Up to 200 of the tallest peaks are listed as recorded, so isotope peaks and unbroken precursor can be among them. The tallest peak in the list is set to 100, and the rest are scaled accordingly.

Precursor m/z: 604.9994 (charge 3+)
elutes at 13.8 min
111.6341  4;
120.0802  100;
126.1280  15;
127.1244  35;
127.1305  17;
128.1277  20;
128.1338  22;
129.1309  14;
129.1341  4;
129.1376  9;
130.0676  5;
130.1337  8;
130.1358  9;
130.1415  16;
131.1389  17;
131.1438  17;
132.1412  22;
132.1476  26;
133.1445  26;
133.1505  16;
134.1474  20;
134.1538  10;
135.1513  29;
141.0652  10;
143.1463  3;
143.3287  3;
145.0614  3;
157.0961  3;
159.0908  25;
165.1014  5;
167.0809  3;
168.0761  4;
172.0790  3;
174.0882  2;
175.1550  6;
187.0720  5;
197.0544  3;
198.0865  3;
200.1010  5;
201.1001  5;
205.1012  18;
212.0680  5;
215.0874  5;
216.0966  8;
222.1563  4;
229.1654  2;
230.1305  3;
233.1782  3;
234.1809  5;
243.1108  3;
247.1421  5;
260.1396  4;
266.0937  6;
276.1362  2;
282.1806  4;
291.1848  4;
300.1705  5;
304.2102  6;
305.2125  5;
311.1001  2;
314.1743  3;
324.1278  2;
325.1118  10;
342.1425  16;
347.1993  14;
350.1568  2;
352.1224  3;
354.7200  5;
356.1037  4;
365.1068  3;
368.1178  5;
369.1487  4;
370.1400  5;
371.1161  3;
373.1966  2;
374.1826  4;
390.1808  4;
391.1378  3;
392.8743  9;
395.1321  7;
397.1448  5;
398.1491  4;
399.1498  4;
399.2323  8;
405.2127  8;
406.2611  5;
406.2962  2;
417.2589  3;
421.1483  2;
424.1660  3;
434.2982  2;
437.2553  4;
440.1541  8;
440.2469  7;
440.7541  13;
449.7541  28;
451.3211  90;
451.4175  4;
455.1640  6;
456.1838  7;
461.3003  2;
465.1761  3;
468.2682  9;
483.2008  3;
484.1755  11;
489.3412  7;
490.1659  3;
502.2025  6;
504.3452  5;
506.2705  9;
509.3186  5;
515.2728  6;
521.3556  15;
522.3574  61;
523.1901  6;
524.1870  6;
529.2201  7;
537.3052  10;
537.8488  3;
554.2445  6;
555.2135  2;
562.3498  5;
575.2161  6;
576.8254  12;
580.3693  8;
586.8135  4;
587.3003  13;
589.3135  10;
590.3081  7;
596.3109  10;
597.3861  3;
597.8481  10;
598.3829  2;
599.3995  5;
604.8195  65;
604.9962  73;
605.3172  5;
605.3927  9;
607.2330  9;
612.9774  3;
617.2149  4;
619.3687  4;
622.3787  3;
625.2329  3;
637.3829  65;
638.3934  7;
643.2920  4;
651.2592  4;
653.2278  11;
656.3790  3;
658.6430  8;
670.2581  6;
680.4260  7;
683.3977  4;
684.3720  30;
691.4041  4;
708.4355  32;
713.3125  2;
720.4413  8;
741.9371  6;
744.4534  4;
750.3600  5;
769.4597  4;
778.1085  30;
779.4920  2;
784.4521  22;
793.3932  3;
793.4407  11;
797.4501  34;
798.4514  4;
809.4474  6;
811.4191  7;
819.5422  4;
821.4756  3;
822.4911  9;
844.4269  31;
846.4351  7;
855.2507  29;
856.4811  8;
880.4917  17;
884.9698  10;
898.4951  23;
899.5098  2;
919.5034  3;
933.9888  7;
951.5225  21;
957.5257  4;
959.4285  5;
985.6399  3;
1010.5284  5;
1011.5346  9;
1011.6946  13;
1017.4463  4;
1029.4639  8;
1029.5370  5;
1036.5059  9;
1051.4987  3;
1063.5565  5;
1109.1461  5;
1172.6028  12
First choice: (tmtpro)-TMFLTMFGEK(tmtpro) (confident)
PTMs: a TMTpro tag on the N-terminus and a TMTpro tag on K10
Monoisotopic mass: 1811.9811 Da
Matched intensity: 43%
Cleavages seen: 9 of 9
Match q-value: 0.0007
Neutral mass: 1811.976 Da
Specificity: one end was not made by the enzyme
Residues the ladder does not order: none
Fragment annotation:
* 451.3211 = y1 +K(tmtpro)
* 580.3693 = y2 +E
* 637.3829 = y3 +G
* 784.4521 = y4 +F
* 406.2611 = b1 +(tmtpro)-T
* 537.3052 = b2 +M
* 684.3720 = b3 +F
* 797.4501 = b4 +L
* 898.4951 = b5 +T
* 1029.5370 = b6 +M
* 434.2982 = y1-NH3
* 562.3498 = y2-H2O
* 619.3687 = y3-H2O
* 880.4917 = b5-H2O
* 1011.5346 = b6-H2O
* 656.3790 = a3
* 769.4597 = a4
* 604.9962 = p+++
* 465.1761 = internal MFGE
* 120.0802 = imm F
* 305.2125 = whole tag
* 126.1280 = reporter ion
* 127.1244 = reporter ion
* 127.1305 = reporter ion
* 128.1277 = reporter ion
* 128.1338 = reporter ion
* 129.1309 = reporter ion
* 129.1341 = reporter ion
* 129.1376 = reporter ion
* 130.1337 = reporter ion
* 130.1358 = reporter ion
* 130.1415 = reporter ion
* 131.1389 = reporter ion
* 131.1438 = reporter ion
* 132.1412 = reporter ion
* 132.1476 = reporter ion
* 133.1445 = reporter ion
* 133.1505 = reporter ion
* 134.1474 = reporter ion
* 134.1538 = reporter ion
* 135.1513 = reporter ion
* 798.4514 = b4 isotope

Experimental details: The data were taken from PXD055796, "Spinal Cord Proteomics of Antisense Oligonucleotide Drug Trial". Organism(s): Homo sapiens. Recorded for this sample: run type: fraction series; material: spinal cord tissue; extract: high-pH reversed-phase peptide fraction; fraction: 43. For digestion, trypsin was used. Peptides were fragmented with HCD and the spectra were recorded on Orbitrap Astral.